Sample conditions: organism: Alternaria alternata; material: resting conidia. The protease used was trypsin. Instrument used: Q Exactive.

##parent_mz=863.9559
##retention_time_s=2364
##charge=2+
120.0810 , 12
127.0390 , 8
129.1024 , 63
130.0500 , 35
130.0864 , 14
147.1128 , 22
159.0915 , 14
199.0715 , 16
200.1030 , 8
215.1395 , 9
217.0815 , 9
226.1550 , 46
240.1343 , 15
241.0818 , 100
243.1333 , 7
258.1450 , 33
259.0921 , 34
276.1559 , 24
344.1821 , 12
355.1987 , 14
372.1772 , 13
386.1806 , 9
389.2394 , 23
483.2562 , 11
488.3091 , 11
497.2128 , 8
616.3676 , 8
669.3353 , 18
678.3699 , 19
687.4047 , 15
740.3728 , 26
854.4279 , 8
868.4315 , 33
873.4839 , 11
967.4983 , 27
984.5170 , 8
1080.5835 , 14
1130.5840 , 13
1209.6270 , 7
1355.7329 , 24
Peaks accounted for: y1 +K 147.1128, y2 +E 276.1559, y3 +I 389.2394, y4 +V 488.3091, y5 +Q 616.3676, y6 +A 687.4047, y7 +W 873.4839, y9 +EQ 1130.5840, y11 +PK 1355.7329, y11++ 678.3699, b1 +[Acetyl]-S 130.0500, b2 +E 259.0921, b3 +I 372.1772, b7 854.4279, y1-H2O 129.1024, y1-NH3 130.0864, y2-H2O 258.1450, y8-NH3 984.5170, b2-H2O 241.0818, a3 344.1821, internal-AQ 200.1030, internal-EI-CO 215.1395, internal-PK 226.1550, internal-EI 243.1333, internal-PKE 355.1987, internal-QWA 386.1806, internal-PKEQ 483.2562, internal-PKEQW 669.3353, internal-PKEQWA 740.3728, immonium W 159.0915
Top hit: [Acetyl]-SEIPKEQWAQVIEK 0.99
Modifications: acetylation on the N-terminus | Formula: C78H123N19O25 | Calculated mass: 1725.8938 Da | Error: +2.0 ppm | Matched intensity: 81% | Backbone bonds with an ion: 11 of 13 | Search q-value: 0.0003 | From protein: alcohol dehydrogenase (AA0117_g6500, A0A177DK14) | Order taken from the database: P4-K5, E6-Q7